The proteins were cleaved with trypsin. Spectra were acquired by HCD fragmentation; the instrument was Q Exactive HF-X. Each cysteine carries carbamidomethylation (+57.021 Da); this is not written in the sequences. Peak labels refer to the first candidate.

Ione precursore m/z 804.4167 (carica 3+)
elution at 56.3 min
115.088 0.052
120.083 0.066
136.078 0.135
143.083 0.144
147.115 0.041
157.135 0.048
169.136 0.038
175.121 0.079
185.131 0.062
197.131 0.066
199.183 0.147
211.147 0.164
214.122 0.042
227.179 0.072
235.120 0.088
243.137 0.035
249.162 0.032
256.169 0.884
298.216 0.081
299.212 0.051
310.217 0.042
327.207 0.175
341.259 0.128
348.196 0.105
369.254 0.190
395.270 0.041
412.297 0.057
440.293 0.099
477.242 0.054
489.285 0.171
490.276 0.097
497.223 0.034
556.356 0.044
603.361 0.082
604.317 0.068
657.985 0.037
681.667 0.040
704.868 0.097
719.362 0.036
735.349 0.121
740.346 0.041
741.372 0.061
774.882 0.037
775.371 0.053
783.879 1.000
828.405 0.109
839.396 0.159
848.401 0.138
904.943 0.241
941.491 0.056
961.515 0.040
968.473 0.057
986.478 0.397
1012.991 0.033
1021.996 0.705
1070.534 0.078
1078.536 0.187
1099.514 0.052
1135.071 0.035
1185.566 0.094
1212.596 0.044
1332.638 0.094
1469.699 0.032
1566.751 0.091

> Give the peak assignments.
175.121 y1 +R; 489.285 y4 +SQV; 604.317 y5 +D; 741.372 y6 +H; 828.405 y7 +S; 941.491 y8 +L; 1070.534 y9 +E; 1185.566 y10 +D; 1332.638 y11 +F; 1469.699 y12 +H; 735.349 y12++; 1566.751 y13 +P; 783.879 y13++; 848.401 y14++ +E; 904.943 y15++ +L; 986.478 y16++ +Y; 1021.996 y17++ +A; 1078.536 y18++ +I; 719.362 y18+++; 1135.071 y19++ +L; 143.083 b2 +AA; 256.169 b3 +L; 369.254 b4 +I; 440.293 b5 +A; 603.361 b6 +Y; 775.371 y13-NH3++; 839.396 y14-H2O++; 1012.991 y17-H2O++; 115.088 a2; 341.259 a4; 412.297 a5; 157.135 internal AL-CO; 185.131 internal AL; 199.183 internal LI-CO; 227.179 internal LI; 243.137 internal LE; 298.216 internal ALI; 348.196 internal IAY; 477.242 internal AYLE; 497.223 internal PHFD; 120.083 imm. F; 136.078 imm. Y

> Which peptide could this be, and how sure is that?
AALIAYLEPHFDELSHDSQVR
Chance of being right: 99%
Alternatives: none in contention